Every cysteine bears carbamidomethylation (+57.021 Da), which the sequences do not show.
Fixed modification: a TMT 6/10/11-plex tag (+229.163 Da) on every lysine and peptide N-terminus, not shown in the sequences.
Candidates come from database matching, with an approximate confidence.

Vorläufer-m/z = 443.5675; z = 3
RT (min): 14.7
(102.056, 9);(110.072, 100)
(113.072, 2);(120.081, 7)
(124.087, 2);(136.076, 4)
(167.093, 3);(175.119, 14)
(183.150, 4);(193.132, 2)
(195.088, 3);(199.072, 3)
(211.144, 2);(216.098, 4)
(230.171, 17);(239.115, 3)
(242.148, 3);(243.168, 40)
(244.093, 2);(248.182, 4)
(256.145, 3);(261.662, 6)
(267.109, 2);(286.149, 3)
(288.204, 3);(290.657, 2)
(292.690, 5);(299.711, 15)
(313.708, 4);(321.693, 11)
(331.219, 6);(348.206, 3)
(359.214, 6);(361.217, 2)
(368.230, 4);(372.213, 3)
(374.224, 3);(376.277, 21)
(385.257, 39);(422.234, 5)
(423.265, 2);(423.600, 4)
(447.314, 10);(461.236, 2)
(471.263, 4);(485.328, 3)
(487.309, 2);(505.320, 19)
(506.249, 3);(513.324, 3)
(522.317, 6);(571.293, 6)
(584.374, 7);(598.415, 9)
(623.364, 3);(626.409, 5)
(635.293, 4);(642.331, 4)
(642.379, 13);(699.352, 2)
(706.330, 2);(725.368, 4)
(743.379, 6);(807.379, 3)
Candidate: EM[Oxidation]EATHPIR
Confidence: 99%
Next best: none
Modified residues: oxidation on M2 | Monoisotopic mass: 1327.6757 Da | Precursor error: +3.7 ppm | Backbone bonds with an ion: 8 of 8 | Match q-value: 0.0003 | Source protein: 14-3-3 protein beta/alpha-A (LOC100689836, I3J3G0) | Species: Oreochromis niloticus
Identified fragments: 175.119: y1; 288.204: y2; 385.257: y3; 193.132: y3^2; 522.317: y4; 261.662: y4^2; 623.364: y5; 359.214: b1; 506.249: b2; 635.293: b3; 706.330: b4; 807.379: b5; 368.230: y3-NH3; 571.293: b3-CH4SO; 642.331: b4-CH4SO; 743.379: b5-CH4SO; 331.219: a1; 422.234: parent-CH4SO^3; 183.150: PI-CO internal; 211.144: PI internal; 239.115: TH internal; 348.206: HPI internal; 102.056: E immonium; 110.072: H immonium; 230.171: tag ion

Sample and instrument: The sample was sourced from Oreochromis niloticus niloticus. Experimental condition: fraction: 5. The digesting enzyme was trypsin. Spectra from Q Exactive, fragmentation method HCD.